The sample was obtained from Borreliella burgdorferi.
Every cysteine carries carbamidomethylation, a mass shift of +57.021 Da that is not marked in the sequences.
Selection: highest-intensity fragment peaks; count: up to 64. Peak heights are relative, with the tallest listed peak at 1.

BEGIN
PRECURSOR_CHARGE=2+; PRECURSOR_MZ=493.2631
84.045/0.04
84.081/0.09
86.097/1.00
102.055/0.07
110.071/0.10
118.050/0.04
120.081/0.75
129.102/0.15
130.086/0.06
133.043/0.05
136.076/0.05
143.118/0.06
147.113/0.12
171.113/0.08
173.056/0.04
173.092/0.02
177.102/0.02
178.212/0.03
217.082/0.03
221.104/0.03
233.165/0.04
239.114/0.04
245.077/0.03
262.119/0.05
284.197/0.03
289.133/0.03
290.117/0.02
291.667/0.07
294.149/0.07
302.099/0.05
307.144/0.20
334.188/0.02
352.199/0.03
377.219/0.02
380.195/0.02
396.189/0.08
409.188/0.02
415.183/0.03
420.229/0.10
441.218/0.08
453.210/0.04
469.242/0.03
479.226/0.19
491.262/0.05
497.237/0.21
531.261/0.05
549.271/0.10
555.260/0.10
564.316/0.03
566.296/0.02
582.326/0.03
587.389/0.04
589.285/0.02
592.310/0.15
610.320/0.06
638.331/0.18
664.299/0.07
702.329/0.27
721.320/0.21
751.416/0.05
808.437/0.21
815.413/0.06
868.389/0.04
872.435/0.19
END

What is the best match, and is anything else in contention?
LGIFNFM(ox)K - 0.99

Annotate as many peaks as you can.
84.081 imm. K-NH3, 86.097 imm. L/I, 120.081 imm. F, 129.102 y1-H2O, 130.086 y1-NH3, 143.118 a2, 147.113 y1, 171.113 b2, 262.119 internal-FN, 284.197 b3, 294.149 y2, 377.219 y3-CH4SO, 409.188 internal-FNF, 441.218 y3, 491.262 y4-CH4SO, 555.260 y4, 638.331 y5-CH4SO, 702.329 y5, 751.416 y6-CH4SO, 808.437 y7-CH4SO, 815.413 y6, 872.435 y7

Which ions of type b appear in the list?
b2 and b3.

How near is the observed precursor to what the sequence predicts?
From the calculated m/z, 493.2624, an error of +1.4 ppm follows.

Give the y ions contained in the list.
y1, y2, y3, y4, y5, y6 and y7.

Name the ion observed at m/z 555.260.
The ion y4 accounts for m/z 555.260: the last 4 residues (NFMK), charge 1+.